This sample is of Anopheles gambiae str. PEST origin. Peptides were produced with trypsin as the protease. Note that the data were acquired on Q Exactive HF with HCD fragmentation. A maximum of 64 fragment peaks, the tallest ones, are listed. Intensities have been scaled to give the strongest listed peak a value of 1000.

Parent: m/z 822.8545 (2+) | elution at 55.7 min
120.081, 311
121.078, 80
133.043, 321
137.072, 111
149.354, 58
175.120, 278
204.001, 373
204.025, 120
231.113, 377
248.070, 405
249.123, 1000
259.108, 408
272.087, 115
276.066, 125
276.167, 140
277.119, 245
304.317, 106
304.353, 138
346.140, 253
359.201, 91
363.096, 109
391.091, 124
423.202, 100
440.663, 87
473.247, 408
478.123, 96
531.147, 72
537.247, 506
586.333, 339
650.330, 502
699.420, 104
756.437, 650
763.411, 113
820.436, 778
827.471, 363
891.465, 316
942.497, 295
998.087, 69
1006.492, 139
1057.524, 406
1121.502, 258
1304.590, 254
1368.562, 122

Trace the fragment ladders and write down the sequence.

The precursor has m/z 822.8545 and charge 2+, which gives a neutral mass of 1643.694 Da.

y series, C-terminal residue first, counted from water plus a proton (19.018):
y1 175.120: +156.102 = R
y2 276.167: +101.047 = T
y3 423.202: +147.035 = M(+15.99)
y4 537.247: +114.045 = N
y5 650.330: +113.083 = L/I
y6 763.411: +113.081 = L/I
y7 820.436: +57.025 = G
y8 891.465: +71.029 = A
y9 1006.492: +115.027 = D
MH+ exceeds the last y ion by 638.21, corresponding to a gap, left open

Putting the steps together: <638.21>DAGLLNM[Oxidation]TR. This is not a full sequence. L is written for L/I.

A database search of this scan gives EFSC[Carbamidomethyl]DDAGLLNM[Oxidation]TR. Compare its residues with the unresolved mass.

The gap of 638.21 is EFSC[Carbamidomethyl]D, calculated 638.201.
The peptide's calculated mass is 1643.692 Da.

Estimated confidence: 0.99
Assigned peaks: 175.12 (y1 +R), 276.17 (y2 +T), 423.20 (y3 +M[Oxidation]), 537.25 (y4 +N), 650.33 (y5 +L), 763.41 (y6 +L), 820.44 (y7 +G), 891.47 (y8 +A), 1006.49 (y9 +D), 277.12 (b2 +EF), 359.20 (y3-CH4SO), 473.25 (y4-CH4SO), 586.33 (y5-CH4SO), 699.42 (y6-CH4SO), 756.44 (y7-CH4SO), 827.47 (y8-CH4SO), 942.50 (y9-CH4SO), 1057.52 (y10-CH4SO), 1304.59 (y12-CH4SO), 259.11 (b2-H2O), 346.14 (b3-H2O), 249.12 (a2), 248.07 (int. SC[Carbamidomethyl]), 276.07 (int. C[Carbamidomethyl]D), 363.10 (int. SC[Carbamidomethyl]D), 391.09 (int. C[Carbamidomethyl]DD), 478.12 (int. SC[Carbamidomethyl]DD), 120.08 (F immonium), 133.04 (C(cam) immonium)